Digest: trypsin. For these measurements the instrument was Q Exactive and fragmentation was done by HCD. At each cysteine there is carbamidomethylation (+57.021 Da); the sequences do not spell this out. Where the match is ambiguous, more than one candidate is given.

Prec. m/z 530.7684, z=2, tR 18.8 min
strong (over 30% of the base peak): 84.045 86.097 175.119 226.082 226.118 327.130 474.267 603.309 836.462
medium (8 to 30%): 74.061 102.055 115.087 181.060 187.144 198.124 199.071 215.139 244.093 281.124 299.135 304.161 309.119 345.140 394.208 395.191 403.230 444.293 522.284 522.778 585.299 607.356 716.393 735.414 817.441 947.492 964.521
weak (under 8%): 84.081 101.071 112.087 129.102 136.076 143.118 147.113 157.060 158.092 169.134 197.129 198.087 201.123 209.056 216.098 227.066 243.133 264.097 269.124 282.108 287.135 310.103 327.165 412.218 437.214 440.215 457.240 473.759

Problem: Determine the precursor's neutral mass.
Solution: 1059.522 Da, from (m/z − 1.00728) × 2.

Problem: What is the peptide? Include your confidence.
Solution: ENTLEAVER, 0.99

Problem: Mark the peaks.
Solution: 74.06 -> T immonium; 84.05 -> E-H2O immonium; 86.10 -> L/I immonium; 102.06 -> a1+; 112.09 -> R-NH3 immonium; 158.09 -> y1-NH3+; 175.12 -> y1+; 187.14 -> internal-TL-CO; 197.13 -> internal-TL-H2O; 215.14 -> internal-TL; 216.10 -> a2+; 226.08 -> b2-H2O+; 227.07 -> b2-NH3+; 243.13 -> internal-LE; 244.09 -> b2+; 287.14 -> y2-NH3+; 304.16 -> y2+; 327.13 -> b3-H2O+; 345.14 -> b3+; 403.23 -> y3+; 440.22 -> b4-H2O+; 457.24 -> y4-NH3+; 474.27 -> y4+; 585.30 -> y5-H2O+; 603.31 -> y5+; 716.39 -> y6+; 817.44 -> y7+

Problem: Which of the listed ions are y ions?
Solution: y1, y2, y3, y4, y5, y6 and y7.

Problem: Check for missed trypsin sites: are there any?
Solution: It has none.